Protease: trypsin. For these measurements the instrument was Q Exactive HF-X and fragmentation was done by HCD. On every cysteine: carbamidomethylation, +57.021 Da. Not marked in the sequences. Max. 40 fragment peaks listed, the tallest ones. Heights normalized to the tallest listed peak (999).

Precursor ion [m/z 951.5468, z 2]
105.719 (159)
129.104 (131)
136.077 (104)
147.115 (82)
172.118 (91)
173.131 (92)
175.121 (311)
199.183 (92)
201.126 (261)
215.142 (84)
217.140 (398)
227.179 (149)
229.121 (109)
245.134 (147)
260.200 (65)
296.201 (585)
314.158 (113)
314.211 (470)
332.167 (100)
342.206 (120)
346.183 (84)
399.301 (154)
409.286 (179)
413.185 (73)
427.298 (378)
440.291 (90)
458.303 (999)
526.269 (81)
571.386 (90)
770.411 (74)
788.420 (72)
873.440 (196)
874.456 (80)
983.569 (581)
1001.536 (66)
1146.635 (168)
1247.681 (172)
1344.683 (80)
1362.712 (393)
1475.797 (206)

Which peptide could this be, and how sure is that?
LSILIDTYPEWIPTLK
Confidence: 0.99

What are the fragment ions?
m/z 129.104: y(1)-18
m/z 136.077: imm(Y)
m/z 147.115: y(1)
m/z 173.131: a(2)
m/z 199.183: int IL-28
m/z 201.126: b(2)
m/z 215.142: int TL
m/z 227.179: int IL
m/z 229.121: int ID
m/z 260.200: y(2)
m/z 296.201: b(3)-18
m/z 314.211: b(3)
m/z 342.206: int LID
m/z 399.301: a(4)
m/z 409.286: b(4)-18
m/z 413.185: int PEW
m/z 427.298: b(4)
m/z 440.291: y(4)-18
m/z 458.303: y(4)
m/z 526.269: int PEWI
m/z 571.386: y(5)
m/z 983.569: y(8)
m/z 1146.635: y(9)
m/z 1247.681: y(10)
m/z 1362.712: y(11)
m/z 1475.797: y(12)

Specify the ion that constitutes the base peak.
The peak at m/z 458.303 is assigned to y(4), which represents the last 4 residues (PTLK), charge 1+.

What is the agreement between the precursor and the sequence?
Calculation gives m/z 951.5348, hence an error of +12.6 ppm.

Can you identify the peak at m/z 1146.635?
m/z 1146.635 is identified as y(9), representing the last 9 residues (YPEWIPTLK), charge 1+.